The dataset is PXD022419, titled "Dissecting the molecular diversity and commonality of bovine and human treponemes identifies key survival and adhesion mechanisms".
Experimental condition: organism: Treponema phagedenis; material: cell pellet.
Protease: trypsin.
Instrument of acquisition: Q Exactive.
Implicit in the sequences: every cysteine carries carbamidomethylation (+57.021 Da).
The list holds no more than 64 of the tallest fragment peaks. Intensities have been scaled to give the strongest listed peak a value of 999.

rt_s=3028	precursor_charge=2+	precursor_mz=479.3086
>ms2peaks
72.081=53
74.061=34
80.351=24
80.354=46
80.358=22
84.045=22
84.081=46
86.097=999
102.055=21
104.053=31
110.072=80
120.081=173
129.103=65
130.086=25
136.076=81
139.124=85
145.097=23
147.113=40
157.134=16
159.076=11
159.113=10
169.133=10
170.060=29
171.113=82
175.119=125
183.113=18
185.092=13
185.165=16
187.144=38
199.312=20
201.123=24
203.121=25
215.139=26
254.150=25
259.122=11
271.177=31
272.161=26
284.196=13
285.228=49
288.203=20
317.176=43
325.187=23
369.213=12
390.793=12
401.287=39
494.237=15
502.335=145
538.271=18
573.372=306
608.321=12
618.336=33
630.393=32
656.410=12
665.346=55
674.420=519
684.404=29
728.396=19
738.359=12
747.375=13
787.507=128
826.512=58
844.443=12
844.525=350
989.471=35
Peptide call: LGLTATLIR, 99%
PTMs: none
Chemical formula: C43H80N12O12
Monoisotopic mass: 956.6019 Da
Precursor error: +0.8 ppm
Intensity explained: 67%
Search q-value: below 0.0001
Precursor neutral mass: 956.603 Da
Explained peaks: 175.119 (y1) | 288.203 (y2) | 401.287 (y3) | 502.335 (y4) | 573.372 (y5) | 674.420 (y6) | 787.507 (y7) | 844.525 (y8) | 171.113 (b2) | 284.196 (b3) | 271.177 (y2-NH3) | 656.410 (y6-H2O) | 826.512 (y8-H2O) | 187.144 (internal-LT-CO) | 215.139 (internal-LT) | 254.150 (internal-GLT-H2O) | 272.161 (internal-GLT) | 74.061 (immonium T) | 86.097 (immonium L/I)